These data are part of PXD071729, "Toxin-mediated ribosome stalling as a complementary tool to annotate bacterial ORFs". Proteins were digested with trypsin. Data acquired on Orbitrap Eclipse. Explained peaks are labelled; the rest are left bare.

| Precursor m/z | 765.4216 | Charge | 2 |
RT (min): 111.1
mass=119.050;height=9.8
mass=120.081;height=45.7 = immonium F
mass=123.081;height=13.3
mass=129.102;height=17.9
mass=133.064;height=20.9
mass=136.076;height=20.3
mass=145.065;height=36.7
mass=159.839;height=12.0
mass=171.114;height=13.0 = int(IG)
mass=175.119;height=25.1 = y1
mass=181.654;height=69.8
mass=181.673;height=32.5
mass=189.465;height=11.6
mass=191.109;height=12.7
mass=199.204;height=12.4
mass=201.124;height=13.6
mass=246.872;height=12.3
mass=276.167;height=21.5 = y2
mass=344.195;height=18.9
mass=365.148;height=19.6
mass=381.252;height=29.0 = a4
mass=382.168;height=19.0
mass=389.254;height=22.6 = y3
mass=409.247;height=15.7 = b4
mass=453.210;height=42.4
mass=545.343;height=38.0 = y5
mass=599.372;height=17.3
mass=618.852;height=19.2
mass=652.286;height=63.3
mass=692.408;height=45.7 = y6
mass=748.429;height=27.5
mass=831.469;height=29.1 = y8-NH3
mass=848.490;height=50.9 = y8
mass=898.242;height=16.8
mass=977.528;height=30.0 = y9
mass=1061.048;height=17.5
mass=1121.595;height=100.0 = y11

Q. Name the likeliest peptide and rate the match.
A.
1) (-17.03)-QLAIGSEGVFGVITR (confidence 0.99)

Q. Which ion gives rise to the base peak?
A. The ion at m/z 1121.595 is y11, corresponding to the last 11 residues (GSEGVFGVITR), charge 1+.

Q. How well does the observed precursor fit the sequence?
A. Theoretical m/z = 765.4197, thus error = +2.4 ppm.

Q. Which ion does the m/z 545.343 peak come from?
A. m/z 545.343 is assigned as y5, that is, the last 5 residues (GVITR), charge 1+.

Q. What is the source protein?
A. Possible flavoprotein (Rv2251, L0TBR2), residues 201 to 215.